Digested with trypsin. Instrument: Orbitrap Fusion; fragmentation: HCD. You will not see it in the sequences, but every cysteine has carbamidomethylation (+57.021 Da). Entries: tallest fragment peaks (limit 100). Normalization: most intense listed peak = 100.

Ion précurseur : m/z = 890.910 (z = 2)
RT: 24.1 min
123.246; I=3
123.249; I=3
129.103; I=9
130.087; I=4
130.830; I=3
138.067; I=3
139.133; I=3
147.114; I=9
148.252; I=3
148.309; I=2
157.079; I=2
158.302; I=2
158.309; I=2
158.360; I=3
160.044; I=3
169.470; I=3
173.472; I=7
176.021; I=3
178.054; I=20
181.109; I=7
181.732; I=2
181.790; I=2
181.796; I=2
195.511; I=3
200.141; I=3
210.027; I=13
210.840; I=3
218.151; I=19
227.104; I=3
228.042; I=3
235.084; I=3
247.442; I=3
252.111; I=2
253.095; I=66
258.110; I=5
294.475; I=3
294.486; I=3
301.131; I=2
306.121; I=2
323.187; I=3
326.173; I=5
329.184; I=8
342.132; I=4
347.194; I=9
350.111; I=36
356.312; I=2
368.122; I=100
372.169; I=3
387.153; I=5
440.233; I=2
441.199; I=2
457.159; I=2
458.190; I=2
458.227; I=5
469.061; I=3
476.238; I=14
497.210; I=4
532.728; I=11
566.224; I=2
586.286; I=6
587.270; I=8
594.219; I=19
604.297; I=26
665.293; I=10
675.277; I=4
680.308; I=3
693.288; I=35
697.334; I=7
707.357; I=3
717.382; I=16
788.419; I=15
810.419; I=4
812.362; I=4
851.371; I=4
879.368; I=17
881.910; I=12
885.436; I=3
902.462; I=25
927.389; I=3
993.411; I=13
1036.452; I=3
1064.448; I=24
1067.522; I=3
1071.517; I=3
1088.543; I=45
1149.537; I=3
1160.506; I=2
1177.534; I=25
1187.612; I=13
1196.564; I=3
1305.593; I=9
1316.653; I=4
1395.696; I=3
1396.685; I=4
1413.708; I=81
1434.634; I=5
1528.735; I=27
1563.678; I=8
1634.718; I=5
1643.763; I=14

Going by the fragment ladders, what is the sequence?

The precursor sits at m/z 890.910 with charge 2+, so the neutral mass is 1779.805 Da.

y series, read from the C-terminus, starting from water plus a proton (19.018):
y1 147.114: +128.096 = K
y2 218.151: +71.037 = A
y3 347.194: +129.043 = E
y4 476.238: +129.044 = E
y5 604.297: +128.059 = Q
y6 717.382: +113.085 = L/I
y7 788.419: +71.037 = A
y8 902.462: +114.043 = N
y9 1088.543: +186.081 = W
y10 1187.612: +99.069 = V
y11 1316.653: +129.041 = E
y12 1413.708: +97.055 = P
y13 1528.735: +115.027 = D
y14 1643.763: +115.028 = D
Taking the last y ion from MH+ leaves 137.05 = H

The b series is read from the N-terminus and starts from a proton (1.007):
b2 253.095: +252.088 = a gap consistent with D + H
b3 368.122: +115.027 = D
b5 594.219: +226.097 = a gap consistent with E + P
b6 693.288: +99.069 = V
b7 879.368: +186.080 = W
b8 993.411: +114.043 = N
b9 1064.448: +71.037 = A
b10 1177.534: +113.086 = L/I
b11 1305.593: +128.059 = Q
b12 1434.634: +129.041 = E
b13 1563.678: +129.044 = E
b14 1634.718: +71.040 = A
Gap from the last b ion to MH+ - H2O: 128.08 = K

Peptide matched to the spectrum: HDDPEVWNAIQEEAK, computed mass 1779.806 Da. Note that the steps do not separate L from I.

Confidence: firm
Peak identities:
  129.103 y1-H2O
  130.087 y1-NH3
  147.114 y1
  200.141 y2-H2O
  218.151 y2
  227.104 int. PE
  235.084 b2-H2O
  253.095 b2
  258.110 int. QE
  301.131 int. WN
  326.173 int. PEV
  329.184 y3-H2O
  342.132 int. DPE
  347.194 y3
  350.111 b3-H2O
  368.122 b3
  372.169 int. WNA
  387.153 int. QEE
  441.199 int. DPEV
  457.159 int. DDPE
  458.190 int. QEEA
  458.227 y4-H2O
  476.238 y4
  497.210 b8++
  532.728 b9++
  566.224 a5
  586.286 y5-H2O
  587.270 y5-NH3
  594.219 b5
  604.297 y5
  665.293 a6
  675.277 b6-H2O
  693.288 b6
  697.334 int. PEVWNA
  707.357 y12++
  717.382 y6
  788.419 y7
  851.371 a7
  879.368 b7
  881.910 precursor-H2O++
  885.436 y8-NH3
  902.462 y8
  993.411 b8
  1036.452 a9
  1064.448 b9
  1071.517 y9-NH3
  1088.543 y9
  1149.537 a10
  1160.506 b10-NH3
  1177.534 b10
  1187.612 y10
  1305.593 b11
  1316.653 y11
  1395.696 y12-H2O
  1396.685 y12-NH3
  1413.708 y12
  1434.634 b12
  1528.735 y13
  1563.678 b13
  1634.718 b14
  1643.763 y14